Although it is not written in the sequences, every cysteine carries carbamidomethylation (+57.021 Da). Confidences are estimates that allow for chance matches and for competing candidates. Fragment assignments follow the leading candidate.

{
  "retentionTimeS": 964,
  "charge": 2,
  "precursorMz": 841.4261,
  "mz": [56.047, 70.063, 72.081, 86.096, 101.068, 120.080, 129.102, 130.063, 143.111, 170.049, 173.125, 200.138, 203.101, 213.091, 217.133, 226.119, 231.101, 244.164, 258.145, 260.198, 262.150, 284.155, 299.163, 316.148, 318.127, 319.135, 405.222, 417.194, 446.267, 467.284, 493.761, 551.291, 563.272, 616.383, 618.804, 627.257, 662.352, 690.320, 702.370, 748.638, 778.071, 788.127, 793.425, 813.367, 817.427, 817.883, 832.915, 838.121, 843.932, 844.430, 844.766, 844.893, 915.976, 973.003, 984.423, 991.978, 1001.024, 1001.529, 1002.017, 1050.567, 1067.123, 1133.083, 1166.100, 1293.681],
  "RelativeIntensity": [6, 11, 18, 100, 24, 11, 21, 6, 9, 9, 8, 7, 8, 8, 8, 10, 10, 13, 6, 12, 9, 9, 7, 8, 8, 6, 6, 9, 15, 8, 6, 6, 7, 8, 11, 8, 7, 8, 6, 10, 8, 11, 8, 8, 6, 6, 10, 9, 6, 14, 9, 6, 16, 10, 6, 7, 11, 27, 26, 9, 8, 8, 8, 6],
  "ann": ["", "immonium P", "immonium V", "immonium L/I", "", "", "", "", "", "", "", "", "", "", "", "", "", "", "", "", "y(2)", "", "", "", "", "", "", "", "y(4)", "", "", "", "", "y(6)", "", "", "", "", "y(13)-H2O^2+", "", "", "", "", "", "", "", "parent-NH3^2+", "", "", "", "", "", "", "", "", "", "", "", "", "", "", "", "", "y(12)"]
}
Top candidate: YPQTGNYELAVALSR (moderate) or KEGWGGGGTRSVTFSR (very weak)
The evidence is split between these peptides.
Neutral mass: 1680.838 Da

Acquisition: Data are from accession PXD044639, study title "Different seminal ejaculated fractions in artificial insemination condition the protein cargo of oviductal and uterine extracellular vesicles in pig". Sample source (organism): Sus scrofa domesticus. Conditions of this sample: strain: Large White x Landrace crossbred sows; time: day 6 after onset of estrus or insemination; method: Agilent 6550 Q-TOF, reversed-phase C18, positive ESI, auto MS/MS. Digestion protease: trypsin. Ions fragmented via CID.